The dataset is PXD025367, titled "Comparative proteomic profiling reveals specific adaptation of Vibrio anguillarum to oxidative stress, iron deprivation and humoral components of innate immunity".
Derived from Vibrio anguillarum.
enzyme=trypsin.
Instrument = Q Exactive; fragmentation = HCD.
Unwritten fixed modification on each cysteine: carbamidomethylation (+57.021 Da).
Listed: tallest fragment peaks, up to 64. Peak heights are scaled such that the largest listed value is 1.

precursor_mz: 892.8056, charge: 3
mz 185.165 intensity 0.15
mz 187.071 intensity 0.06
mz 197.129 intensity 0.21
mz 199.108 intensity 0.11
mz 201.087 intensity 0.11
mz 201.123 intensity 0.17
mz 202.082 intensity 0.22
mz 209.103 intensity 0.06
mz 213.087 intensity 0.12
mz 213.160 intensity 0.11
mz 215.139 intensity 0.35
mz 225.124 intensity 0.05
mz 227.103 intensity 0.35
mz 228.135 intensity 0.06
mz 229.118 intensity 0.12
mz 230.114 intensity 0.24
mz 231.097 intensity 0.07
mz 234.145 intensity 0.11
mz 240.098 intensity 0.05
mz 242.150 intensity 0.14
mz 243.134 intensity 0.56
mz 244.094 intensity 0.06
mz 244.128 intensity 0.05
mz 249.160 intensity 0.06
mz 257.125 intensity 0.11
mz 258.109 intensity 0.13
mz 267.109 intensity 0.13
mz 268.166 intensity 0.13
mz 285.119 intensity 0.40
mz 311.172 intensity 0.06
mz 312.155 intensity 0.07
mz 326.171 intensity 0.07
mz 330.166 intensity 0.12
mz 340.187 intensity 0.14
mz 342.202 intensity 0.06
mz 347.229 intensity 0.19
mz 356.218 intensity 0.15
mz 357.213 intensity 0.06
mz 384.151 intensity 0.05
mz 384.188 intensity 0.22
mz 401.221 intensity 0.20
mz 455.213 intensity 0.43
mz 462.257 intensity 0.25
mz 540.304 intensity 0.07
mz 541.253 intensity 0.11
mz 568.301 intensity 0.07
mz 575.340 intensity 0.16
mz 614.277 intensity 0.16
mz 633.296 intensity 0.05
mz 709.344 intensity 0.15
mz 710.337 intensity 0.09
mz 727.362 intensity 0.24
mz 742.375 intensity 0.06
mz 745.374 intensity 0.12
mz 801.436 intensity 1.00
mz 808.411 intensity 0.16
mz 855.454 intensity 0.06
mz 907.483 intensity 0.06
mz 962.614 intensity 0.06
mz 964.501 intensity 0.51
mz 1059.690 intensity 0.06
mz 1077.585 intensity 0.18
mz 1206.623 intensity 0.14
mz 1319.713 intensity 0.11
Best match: NSTVETIIQQSGVLELYPEIDLSK (prob. 90%)
Mods: none
Precursor error: +1.7 ppm
Intensity explained: 79%
Bonds covered: 11 of 23
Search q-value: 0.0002
Observed mass: 2675.395 Da
What each peak is: 801.436 -> y7, 243.134 -> LE internal, 964.501 -> y8, 455.213 -> PEID internal, 285.119 -> b3-H2O, 227.103 -> PE internal, 215.139 -> TI internal, 462.257 -> y4, 727.362 -> b7-H2O, 384.188 -> b4-H2O, 202.082 -> b2, 197.129 -> TI-H2O internal, 401.221 -> y7^2, 347.229 -> y3, 1077.585 -> y9, 201.123 -> TV internal, 575.340 -> y5, 614.277 -> b6-H2O, 185.165 -> VL-CO internal, 356.218 -> LEL internal, 242.150 -> IQ internal, 340.187 -> PEI internal, 1206.623 -> y10, 330.166 -> TVE internal, 229.118 -> VE internal, 745.374 -> b7, 213.087 -> ET-H2O internal, 213.160 -> VL internal, 257.125 -> QQ internal, 234.145 -> y2, 1319.713 -> y11, 199.108 -> PE-CO internal, 312.155 -> TVE-H2O internal, 568.301 -> PEIDL internal, 231.097 -> ET internal, 357.213 -> SGVL internal, 342.202 -> VLE internal, 244.128 -> SGV internal, 225.124 -> LE-H2O internal